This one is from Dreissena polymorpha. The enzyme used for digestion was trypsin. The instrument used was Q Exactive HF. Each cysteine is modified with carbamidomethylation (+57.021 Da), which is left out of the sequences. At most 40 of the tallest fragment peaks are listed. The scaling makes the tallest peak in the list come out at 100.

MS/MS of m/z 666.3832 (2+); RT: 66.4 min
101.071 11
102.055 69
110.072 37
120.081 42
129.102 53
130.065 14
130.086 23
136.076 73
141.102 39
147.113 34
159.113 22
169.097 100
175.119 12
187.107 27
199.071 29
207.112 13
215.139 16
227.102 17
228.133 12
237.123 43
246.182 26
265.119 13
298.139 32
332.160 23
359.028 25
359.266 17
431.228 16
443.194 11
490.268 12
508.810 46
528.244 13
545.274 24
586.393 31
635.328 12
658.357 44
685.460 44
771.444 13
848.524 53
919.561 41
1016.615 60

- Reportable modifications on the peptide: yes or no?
  No modification to report.

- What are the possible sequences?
  VSEPAYVNIIVK (confidence 99%)

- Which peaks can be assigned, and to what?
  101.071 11 unknown
102.055 69 imm E
110.072 37 unknown
120.081 42 unknown
129.102 53 y1-18
130.065 14 unknown
130.086 23 y1-17
136.076 73 imm Y
141.102 39 unknown
147.113 34 y1
159.113 22 a2
169.097 100 b2-18
175.119 12 unknown
187.107 27 b2
199.071 29 unknown
207.112 13 unknown
215.139 16 unknown
227.102 17 EP internal
228.133 12 NI internal
237.123 43 unknown
246.182 26 y2
265.119 13 unknown
298.139 32 b3-18
332.160 23 PAY internal
359.028 25 unknown
359.266 17 y3
431.228 16 PAYV internal
443.194 11 unknown
490.268 12 YVNI internal
508.810 46 y9^2+
528.244 13 unknown
545.274 24 PAYVN internal
586.393 31 y5
635.328 12 unknown
658.357 44 PAYVNI internal
685.460 44 y6
771.444 13 unknown
848.524 53 y7
919.561 41 y8
1016.615 60 y9

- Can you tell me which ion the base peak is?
  The peak at m/z 169.097 belongs to b2-18, i.e. the first 2 residues (VS), charge 1+ after loss of water.

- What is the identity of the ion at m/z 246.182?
  The peak at m/z 246.182 is assigned to y2, which represents the last 2 residues (VK), charge 1+.